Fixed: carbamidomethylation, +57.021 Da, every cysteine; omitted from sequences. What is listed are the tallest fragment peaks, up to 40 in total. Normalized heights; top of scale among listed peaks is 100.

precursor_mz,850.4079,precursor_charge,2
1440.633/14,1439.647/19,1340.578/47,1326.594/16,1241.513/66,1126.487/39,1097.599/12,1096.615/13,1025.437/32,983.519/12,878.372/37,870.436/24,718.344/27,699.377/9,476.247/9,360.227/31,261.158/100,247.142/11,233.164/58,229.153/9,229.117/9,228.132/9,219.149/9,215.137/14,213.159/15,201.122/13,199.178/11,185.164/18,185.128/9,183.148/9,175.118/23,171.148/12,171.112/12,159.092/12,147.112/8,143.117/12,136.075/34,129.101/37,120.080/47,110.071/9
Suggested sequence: LFVVDTFCGANEATR
Confidence: high
Calculated monoisotopic mass: 1698.8036 Da | Precursor mass error: -1.4 ppm | Bonds covered: 9 of 14 | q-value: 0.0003 | Precursor neutral mass: 1698.801 Da
Fragment matches: 120.08 -> F immonium, 175.12 -> y(1), 219.15 -> int. FV-28, 233.16 -> a(2), 247.14 -> int. FV, 261.16 -> b(2), 360.23 -> b(3), 476.25 -> y(4), 718.34 -> y(7), 878.37 -> y(8), 1025.44 -> y(9), 1126.49 -> y(10), 1241.51 -> y(11), 1340.58 -> y(12), 1439.65 -> y(13)

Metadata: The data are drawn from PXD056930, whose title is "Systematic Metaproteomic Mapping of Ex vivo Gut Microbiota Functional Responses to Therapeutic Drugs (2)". The sample: organism: human gut metagenome; material: feces (ex vivo cultured gut microbiota). Proteolysis: trypsin. For these measurements the instrument was Orbitrap Exploris 480 and fragmentation was done by HCD.